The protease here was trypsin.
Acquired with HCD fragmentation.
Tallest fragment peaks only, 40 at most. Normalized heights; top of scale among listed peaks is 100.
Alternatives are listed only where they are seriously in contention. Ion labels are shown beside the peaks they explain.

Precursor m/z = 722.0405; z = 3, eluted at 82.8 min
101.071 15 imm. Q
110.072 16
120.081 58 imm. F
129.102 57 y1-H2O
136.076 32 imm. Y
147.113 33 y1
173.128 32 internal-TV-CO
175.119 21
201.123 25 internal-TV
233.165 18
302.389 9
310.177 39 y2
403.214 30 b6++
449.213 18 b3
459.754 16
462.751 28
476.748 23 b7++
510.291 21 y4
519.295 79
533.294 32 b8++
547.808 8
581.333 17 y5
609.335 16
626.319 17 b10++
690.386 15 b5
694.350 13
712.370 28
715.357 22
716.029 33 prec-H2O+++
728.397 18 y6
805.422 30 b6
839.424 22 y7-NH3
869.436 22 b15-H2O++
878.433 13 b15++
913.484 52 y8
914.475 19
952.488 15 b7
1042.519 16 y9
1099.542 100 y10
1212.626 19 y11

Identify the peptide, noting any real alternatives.
1. RYEKLDFLGEGQFATVYK [almost certain]

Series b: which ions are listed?
b3, b5, b6, b7, b8, b10 and b15.

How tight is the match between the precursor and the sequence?
Calculation gives m/z 722.0406, hence an error of -0.2 ppm.